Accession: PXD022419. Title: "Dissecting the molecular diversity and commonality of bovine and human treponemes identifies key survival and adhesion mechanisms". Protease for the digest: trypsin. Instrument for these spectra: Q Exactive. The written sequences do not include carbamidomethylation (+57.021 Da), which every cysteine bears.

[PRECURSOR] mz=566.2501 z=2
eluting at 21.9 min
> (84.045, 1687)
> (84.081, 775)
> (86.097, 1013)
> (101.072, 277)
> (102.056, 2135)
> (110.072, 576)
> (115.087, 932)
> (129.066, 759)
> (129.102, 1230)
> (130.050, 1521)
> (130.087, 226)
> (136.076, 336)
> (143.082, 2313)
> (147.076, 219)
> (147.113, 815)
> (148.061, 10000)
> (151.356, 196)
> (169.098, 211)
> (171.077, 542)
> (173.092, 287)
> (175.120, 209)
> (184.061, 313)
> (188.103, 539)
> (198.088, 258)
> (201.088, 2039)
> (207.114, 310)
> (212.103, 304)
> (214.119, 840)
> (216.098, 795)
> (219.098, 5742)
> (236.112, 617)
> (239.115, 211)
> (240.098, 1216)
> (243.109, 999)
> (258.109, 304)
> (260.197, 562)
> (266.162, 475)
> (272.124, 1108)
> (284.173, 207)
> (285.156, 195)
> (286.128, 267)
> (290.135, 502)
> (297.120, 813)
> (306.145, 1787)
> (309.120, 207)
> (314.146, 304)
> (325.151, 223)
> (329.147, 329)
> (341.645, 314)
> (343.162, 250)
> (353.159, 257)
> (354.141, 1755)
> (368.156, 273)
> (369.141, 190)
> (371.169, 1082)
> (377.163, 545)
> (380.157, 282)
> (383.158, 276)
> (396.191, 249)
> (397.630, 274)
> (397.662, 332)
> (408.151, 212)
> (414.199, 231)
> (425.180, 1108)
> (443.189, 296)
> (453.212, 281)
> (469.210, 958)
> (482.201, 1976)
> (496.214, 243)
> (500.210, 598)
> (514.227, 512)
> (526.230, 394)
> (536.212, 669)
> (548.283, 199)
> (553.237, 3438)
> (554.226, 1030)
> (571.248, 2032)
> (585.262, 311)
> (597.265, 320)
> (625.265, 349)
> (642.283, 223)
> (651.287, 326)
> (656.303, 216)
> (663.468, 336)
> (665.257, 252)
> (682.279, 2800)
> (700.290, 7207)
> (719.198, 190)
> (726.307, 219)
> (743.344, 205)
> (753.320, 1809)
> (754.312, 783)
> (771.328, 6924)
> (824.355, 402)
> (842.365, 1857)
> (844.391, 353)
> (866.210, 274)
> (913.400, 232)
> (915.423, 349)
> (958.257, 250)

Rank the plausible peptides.
EQGGQAEAAAAE
Est. probability: 99%
Other candidates: n/a

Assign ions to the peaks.
148.061 is y1, 700.290 is b7, 771.328 is b8, 219.098 is y2, 553.237 is b6-H2O, 682.279 is b7-H2O, 143.082 is int AA, 102.056 is a1, 201.088 is y2-H2O, 571.248 is b6, 482.201 is b5-H2O, 842.365 is b9, 753.320 is b8-H2O, 354.141 is b4-H2O, 84.045 is imm E-H2O, 130.050 is y1-H2O, 240.098 is b2-H2O, 272.124 is y3-H2O, 371.169 is int QGGQ, 554.226 is b6-NH3, 243.109 is int QGG, 115.087 is int AA-CO, 214.119 is int AAA, 297.120 is b3-H2O, 500.210 is b5, 290.135 is y3, 824.355 is b9-H2O, 329.147 is int QAE, 258.109 is b2, 314.146 is int GGQA, 101.072 is imm Q, 343.162 is y4-H2O, 913.400 is b10, 414.199 is y5-H2O, 285.156 is int AAAA

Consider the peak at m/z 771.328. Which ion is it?
m/z 771.328 corresponds to b8, i.e. the first 8 residues (EQGGQAEA), charge 1+.

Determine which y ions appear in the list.
y1, y2 and y3.